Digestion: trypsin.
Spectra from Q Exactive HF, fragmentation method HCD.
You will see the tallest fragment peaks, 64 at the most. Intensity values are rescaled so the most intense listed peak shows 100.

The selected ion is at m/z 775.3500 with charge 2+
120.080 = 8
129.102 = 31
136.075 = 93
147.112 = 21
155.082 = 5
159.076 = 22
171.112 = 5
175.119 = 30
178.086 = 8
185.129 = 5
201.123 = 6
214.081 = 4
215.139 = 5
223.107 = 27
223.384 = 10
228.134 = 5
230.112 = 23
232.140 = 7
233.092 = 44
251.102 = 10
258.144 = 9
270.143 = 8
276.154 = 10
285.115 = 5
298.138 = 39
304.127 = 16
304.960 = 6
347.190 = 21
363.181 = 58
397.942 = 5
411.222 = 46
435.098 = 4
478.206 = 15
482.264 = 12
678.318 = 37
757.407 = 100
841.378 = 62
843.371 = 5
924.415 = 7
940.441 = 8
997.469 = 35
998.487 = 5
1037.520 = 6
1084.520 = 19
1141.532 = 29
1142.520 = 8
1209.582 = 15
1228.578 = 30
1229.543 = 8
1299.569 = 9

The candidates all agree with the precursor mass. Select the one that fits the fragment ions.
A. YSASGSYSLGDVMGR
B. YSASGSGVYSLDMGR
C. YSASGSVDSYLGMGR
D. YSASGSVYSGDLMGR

YSASGSGVYSLDMGR, labeled B. b and y ion matches: 8 for A, 12 for B, 8 for C and 8 for D.

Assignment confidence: near certain
Peaks accounted for: 136.08 imm Y | 159.08 internal SA | 175.12 y1 | 201.12 internal SL | 223.11 a2 | 232.14 y2 | 233.09 b2-H2O | 251.10 b2 | 304.13 b3-H2O | 363.18 y3 | 478.21 y4 | 678.32 y6 | 841.38 y7 | 940.44 y8 | 997.47 y9 | 1084.52 y10 | 1141.53 y11 | 1228.58 y12